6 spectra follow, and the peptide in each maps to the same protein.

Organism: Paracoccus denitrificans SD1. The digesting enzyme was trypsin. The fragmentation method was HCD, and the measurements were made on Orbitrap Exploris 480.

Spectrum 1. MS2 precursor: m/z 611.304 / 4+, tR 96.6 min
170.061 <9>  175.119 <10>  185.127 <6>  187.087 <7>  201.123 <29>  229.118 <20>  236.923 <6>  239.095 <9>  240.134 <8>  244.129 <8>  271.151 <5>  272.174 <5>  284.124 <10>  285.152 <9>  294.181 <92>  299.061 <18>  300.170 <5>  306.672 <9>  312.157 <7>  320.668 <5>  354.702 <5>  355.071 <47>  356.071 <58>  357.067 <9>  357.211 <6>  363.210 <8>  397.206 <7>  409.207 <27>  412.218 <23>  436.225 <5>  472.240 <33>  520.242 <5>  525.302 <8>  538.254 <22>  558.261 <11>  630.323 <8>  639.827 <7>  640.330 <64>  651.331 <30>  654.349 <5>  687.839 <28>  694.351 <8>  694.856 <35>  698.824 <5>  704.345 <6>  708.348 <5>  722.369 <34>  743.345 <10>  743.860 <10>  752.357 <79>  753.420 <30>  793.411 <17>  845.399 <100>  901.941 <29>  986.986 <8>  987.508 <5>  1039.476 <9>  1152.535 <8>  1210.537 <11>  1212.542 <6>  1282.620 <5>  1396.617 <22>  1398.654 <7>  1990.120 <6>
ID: VEKDPALWEDRFYAALEDFK
Confidence: very high
Matched peaks:
y2 294.181
y3 409.207
y4 538.254
y5 651.331
y6 722.369
y7 793.411
y7++ 397.206
y10++ 630.323
y11++ 687.839
y12++ 752.357
y13++ 845.399
y14++ 901.941
b2 229.118
b3 357.211
b4 472.240
b5++ 285.152
b6 640.330
b6++ 320.668
b7 753.420
b12++ 743.860
y4-H2O 520.242
y12-H2O++ 743.345
b6-NH3++ 312.157
a2 201.123
AL internal 185.127
KD internal 244.129
LW-CO internal 272.174
DPA internal 284.124
LW internal 300.170
KDPA internal 412.218

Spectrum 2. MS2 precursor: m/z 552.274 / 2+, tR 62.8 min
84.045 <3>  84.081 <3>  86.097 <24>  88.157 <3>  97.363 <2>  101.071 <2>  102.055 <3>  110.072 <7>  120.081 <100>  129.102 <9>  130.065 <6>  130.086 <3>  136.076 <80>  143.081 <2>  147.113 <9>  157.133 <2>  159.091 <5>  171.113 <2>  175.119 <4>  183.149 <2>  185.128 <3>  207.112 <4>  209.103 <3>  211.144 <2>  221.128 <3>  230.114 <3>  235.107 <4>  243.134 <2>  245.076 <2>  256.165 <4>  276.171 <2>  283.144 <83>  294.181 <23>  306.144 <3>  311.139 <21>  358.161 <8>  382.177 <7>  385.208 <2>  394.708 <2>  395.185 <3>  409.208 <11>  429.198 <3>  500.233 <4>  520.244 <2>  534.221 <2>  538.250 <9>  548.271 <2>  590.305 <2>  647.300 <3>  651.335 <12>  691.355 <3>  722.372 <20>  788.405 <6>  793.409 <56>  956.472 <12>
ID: FYAALEDFK
Confidence: very high
Matched peaks:
y1 147.113
y2 294.181
y3 409.208
y4 538.250
y5 651.335
y6 722.372
y7 793.409
y8 956.472
b2 311.139
b3 382.177
y1-H2O 129.102
y1-NH3 130.086
y2-H2O 276.171
y4-H2O 520.244
a2 283.144
AA internal 143.081
AL-CO internal 157.133
AL internal 185.128
YA-CO internal 207.112
YA internal 235.107
LE internal 243.134
ED internal 245.076
AAL internal 256.165
YAA internal 306.144
LED internal 358.161
AALE internal 385.208
ALED internal 429.198
imm. E-H2O 84.045
imm. K-NH3 84.081
imm. L/I 86.097
imm. E 102.055
imm. F 120.081
imm. Y 136.076
Likely co-fragmented peptide: HAWPSWTPTANMVR (3+, m/z 551.94): y1 175.119, b2 209.103, b3 395.185, y5 590.305, y6 691.355, y7 788.405

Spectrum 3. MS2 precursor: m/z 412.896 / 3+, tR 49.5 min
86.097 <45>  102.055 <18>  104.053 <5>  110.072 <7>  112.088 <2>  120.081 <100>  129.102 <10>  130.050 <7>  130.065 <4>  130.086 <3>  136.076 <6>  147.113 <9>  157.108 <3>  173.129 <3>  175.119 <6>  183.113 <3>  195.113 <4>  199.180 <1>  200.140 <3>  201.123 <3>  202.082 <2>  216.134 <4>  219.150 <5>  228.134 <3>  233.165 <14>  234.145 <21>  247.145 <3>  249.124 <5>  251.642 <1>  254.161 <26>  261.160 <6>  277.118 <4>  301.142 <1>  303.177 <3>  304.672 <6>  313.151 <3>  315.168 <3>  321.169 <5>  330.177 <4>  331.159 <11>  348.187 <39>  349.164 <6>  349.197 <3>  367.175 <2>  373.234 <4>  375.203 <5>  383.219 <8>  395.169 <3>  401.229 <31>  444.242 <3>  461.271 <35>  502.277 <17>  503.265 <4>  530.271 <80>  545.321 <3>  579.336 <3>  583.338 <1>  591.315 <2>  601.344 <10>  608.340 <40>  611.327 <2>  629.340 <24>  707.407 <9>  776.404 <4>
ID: RPFEVFINSK
Confidence: very high
Matched peaks:
y1 147.113
y2 234.145
y3 348.187
y4 461.271
y5 608.340
y5++ 304.672
y6 707.407
b2 254.161
b3 401.229
b4 530.271
b5 629.340
b6 776.404
y1-H2O 129.102
y1-NH3 130.086
y2-H2O 216.134
y3-H2O 330.177
y3-NH3 331.159
y4-NH3 444.242
y5-NH3 591.315
b3-H2O 383.219
b5-H2O 611.327
a3 373.234
a4 502.277
a5 601.344
IN-CO internal 200.140
NS internal 202.082
VF-CO internal 219.150
IN internal 228.134
FI-CO internal 233.165
VF internal 247.145
FE-CO internal 249.124
FI internal 261.160
FE internal 277.118
INS internal 315.168
FIN internal 375.203
imm. L/I 86.097
imm. E 102.055
imm. R-NH3 112.088
imm. F 120.081

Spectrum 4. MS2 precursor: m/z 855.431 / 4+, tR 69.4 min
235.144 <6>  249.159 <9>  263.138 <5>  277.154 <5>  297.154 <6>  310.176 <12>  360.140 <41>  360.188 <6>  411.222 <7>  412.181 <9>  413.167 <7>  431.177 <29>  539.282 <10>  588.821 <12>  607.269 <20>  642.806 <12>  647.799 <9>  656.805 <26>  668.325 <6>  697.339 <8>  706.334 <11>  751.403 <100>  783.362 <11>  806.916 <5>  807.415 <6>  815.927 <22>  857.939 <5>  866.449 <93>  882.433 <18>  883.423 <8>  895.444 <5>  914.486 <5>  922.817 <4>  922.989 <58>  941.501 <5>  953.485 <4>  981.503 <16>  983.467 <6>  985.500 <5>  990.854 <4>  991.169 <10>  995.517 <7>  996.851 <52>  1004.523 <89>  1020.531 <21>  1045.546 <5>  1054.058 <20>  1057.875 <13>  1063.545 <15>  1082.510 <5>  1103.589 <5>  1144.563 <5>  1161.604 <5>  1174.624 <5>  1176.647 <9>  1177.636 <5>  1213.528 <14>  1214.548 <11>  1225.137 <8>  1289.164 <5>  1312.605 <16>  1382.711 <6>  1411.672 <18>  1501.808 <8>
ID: TEEAPQADKGADVVYLTEPLDRPAALEGATYK
Confidence: very high
Matched peaks:
y2 310.176
y3 411.222
y5 539.282
y6 668.325
y10 1020.531
y11 1176.647
y11++ 588.821
y14 1501.808
y14++ 751.403
y15++ 815.927
y16++ 866.449
y17++ 922.989
y18++ 1004.523
y19++ 1054.058
y20++ 1103.589
y23++ 1225.137
y24++ 1289.164
y28+++ 996.851
y30+++ 1063.545
b3 360.140
b4 431.177
b12 1213.528
b12++ 607.269
b13 1312.605
b13++ 656.805
b14 1411.672
b14++ 706.334
y15-H2O++ 806.916
y15-NH3++ 807.415
y16-NH3++ 857.939
y17-NH3++ 914.486
y18-H2O++ 995.517
y19-NH3++ 1045.546
b4-H2O 413.167
b13-H2O++ 647.799
b14-H2O++ 697.339
VY-CO internal 235.144
YL-CO internal 249.159
VY internal 263.138
YL internal 277.154
APQ internal 297.154
PQAD internal 412.181

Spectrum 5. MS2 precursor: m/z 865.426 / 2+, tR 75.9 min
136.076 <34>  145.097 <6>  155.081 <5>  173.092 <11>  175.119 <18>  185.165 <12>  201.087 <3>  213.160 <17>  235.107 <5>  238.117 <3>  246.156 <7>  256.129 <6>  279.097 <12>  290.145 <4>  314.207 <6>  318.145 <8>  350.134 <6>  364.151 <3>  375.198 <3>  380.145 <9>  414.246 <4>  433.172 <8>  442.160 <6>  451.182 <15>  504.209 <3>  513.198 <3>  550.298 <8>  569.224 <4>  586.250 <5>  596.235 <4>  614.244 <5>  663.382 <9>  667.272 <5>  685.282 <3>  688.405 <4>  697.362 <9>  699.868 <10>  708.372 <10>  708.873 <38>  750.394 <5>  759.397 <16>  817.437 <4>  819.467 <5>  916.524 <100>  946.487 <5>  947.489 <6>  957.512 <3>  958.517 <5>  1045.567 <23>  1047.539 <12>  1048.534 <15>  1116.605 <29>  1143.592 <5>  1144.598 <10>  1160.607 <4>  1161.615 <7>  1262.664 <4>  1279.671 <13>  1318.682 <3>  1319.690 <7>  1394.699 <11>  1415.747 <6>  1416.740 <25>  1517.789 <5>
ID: ATYDYAEPGVIFIDR
Confidence: very high
Matched peaks:
y1 175.119
y2 290.145
y4 550.298
y5 663.382
y7 819.467
y8 916.524
y9 1045.567
y10 1116.605
y11 1279.671
y12 1394.699
b2 173.092
b4 451.182
b5 614.244
b6 685.282
b2-H2O 155.081
b3-H2O 318.145
b4-H2O 433.172
b5-H2O 596.235
b6-H2O 667.272
a2 145.097
a5 586.250
AE internal 201.087
YA internal 235.107
YD internal 279.097
DYA internal 350.134
YAE internal 364.151
TYD internal 380.145
YDY internal 442.160
YDYA internal 513.198
imm. Y 136.076
Likely co-fragmented peptide: LVTPGTLTEESLLEAR (2+, m/z 864.97): b2 213.160, y2 246.156, b3 314.207, y3 375.198, y7 817.437, y8 946.487, y10 1160.607, y12 1318.682

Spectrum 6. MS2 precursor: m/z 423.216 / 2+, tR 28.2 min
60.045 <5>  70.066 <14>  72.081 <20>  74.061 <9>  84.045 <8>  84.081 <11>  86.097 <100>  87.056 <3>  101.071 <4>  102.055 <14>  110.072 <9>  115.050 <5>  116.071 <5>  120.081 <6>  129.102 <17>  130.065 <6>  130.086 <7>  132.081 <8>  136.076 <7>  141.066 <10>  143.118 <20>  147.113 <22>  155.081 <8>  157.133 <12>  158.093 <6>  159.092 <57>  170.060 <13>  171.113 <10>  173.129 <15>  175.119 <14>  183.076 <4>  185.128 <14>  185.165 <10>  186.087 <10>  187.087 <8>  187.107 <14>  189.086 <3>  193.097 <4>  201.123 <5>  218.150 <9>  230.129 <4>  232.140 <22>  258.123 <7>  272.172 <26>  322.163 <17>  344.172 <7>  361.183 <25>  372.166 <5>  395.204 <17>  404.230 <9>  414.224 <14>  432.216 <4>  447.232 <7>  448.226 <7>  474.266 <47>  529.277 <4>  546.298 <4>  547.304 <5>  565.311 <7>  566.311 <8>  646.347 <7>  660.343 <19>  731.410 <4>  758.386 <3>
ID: GGAWIEGR
Confidence: very high
Matched peaks:
y1 175.119
y2 232.140
y3 361.183
y4 474.266
y5 660.343
b2 115.050
b3 186.087
b4 372.166
y5-NH3++ 322.163
a2 87.056
a3 158.093
a4 344.172
AW-CO internal 230.129
AW internal 258.123
imm. E-H2O 84.045
imm. L/I 86.097
imm. E 102.055
imm. W 159.092

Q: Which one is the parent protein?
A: Vitamin B12-dependent ribonucleotide reductase (Pden_0951, A1B0L8).

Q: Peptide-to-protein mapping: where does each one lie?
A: VEKDPALWEDRFYAALEDFK (45-64), FYAALEDFK (56-64), ATYDYAEPGVIFIDR (235-249), TEEAPQADKGADVVYLTEPLDRPAALEGATYK (567-598), RPFEVFINSK (622-631), GGAWIEGR (671-678).

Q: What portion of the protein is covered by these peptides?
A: 11% (85 of 754 residues).